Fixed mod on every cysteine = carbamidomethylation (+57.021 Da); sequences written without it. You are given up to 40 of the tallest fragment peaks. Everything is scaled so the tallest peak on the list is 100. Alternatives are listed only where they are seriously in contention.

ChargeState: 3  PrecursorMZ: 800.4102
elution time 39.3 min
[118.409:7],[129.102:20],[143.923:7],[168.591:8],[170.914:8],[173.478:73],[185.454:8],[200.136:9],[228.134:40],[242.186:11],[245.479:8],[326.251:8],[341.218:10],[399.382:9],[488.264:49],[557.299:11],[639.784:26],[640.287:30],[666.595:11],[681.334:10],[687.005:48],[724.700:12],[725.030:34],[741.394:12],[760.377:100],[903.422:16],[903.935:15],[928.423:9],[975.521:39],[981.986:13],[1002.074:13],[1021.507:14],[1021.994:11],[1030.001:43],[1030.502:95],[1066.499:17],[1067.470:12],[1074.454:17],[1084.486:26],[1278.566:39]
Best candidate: INLPGVNNTTGEVDPHAIHCLK
Estimated confidence: low, 60%
Labelled peaks:
y(1)-H2O 129.102
a(2) 200.136
b(2) 228.134
y(2)-H2O 242.186
b(3) 341.218
y(8) 2+ 488.264
y(19) 3+ 687.005
y(20) 3+ 724.700
y(6) 741.394
y(16) 2+ 903.422
y(8) 975.521
b(19)-NH3 2+ 981.986
y(19)-NH3 2+ 1021.507
y(19) 2+ 1030.001
y(19) 2+ isotope 1030.502

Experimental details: Sample organism: Schizosaccharomyces japonicus. Conditions of this sample: material: vegetative cells; genotype: Pab2-TurboID fusion; treatment: bait: Pab2-TurboID proximity labeling; extract: streptavidin enrichment of biotinylated proteins. Proteins were digested with trypsin. The mass spectrometer used was Orbitrap Fusion, with HCD as the fragmentation method.